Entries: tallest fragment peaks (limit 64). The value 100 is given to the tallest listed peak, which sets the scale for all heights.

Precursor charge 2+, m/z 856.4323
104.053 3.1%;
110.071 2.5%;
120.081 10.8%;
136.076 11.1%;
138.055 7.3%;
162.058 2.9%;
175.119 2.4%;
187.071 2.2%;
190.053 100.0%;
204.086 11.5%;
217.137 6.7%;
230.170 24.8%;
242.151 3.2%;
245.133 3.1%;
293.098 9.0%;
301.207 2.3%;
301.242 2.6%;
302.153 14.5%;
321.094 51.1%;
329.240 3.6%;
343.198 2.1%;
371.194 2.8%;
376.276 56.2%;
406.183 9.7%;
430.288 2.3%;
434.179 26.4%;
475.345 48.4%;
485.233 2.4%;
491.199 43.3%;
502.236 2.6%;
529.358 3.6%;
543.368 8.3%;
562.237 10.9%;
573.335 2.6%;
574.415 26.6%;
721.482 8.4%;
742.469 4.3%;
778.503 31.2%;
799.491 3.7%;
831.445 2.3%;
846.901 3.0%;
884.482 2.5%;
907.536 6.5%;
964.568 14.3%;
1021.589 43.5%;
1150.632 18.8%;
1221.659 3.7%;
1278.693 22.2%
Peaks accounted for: 376.276 = y1 +K(+229.16) | 475.345 = y2 +V | 574.415 = y3 +V | 721.482 = y4 +F | 778.503 = y5 +G | 964.568 = y7 +GE | 1021.589 = y8 +G | 1150.632 = y9 +E | 1221.659 = y10 +A | 1278.693 = y11 +G | 190.053 = b1 +(+42.01)-M(+15.99) | 321.094 = b2 +M | 434.179 = b3 +L | 491.199 = b4 +G | 562.237 = b5 +A | 162.058 = a1 | 293.098 = a2 | 406.183 = a3 | 187.071 = EG internal | 217.137 = ML-CO internal | 242.151 = LGA internal | 245.133 = ML internal | 302.153 = MLG internal | 371.194 = LGAE internal | 104.053 = Imm-M | 120.081 = Imm-F | 230.170 = tag ion
Interpretation: (+42.01)-M(+15.99)MLGAEGGEGFVVK(+229.16)
Match confidence: 95%
Chemical formula: C72[13C]4H123N16[15N]O23S2; Calculated monoisotopic mass: 1710.8524 Da; Precursor mass error: -1.4 ppm; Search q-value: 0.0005; Source protein: Heterogeneous nuclear ribonucleoprotein H (Hnrnph1, O35737); Residues: 1-14; Organism: Mus musculus; Observed mass: 1710.850 Da

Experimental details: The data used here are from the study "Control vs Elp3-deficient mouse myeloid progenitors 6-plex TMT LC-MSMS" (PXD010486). The material is from Mus musculus. Recorded for this sample: material: bone marrow myeloid progenitor cells (Lineage- Sca1- Kit+); genotypes mixed: control (Elp3 floxed) and Elp3-deficient (Elp3 floxed vav-iCre), 3 each. Protease for the digest: trypsin. MS instrument: Q Exactive.